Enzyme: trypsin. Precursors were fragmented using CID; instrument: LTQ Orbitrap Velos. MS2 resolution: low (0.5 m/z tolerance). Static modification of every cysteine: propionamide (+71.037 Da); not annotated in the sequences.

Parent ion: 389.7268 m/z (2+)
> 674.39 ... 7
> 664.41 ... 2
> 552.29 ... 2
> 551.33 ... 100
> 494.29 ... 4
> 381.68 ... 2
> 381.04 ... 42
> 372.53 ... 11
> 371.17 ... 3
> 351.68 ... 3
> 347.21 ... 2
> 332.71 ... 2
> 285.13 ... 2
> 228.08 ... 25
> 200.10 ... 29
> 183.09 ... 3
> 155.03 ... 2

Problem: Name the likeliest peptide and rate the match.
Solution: NIGFSIK [confident]

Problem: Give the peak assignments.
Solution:
- 200.10: a2
- 228.08: b2
- 285.13: b3
- 332.71: y6^2
- 347.21: y3
- 381.04: precursor-H2O^2
- 494.29: y4
- 551.33: y5
- 552.29: y5 isotope
- 664.41: y6

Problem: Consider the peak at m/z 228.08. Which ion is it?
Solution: m/z: 228.08 | Ion: b2 | Description: the first 2 residues (NI), charge 1+

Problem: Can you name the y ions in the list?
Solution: y3, y4, y5 and y6.

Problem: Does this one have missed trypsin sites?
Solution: None present.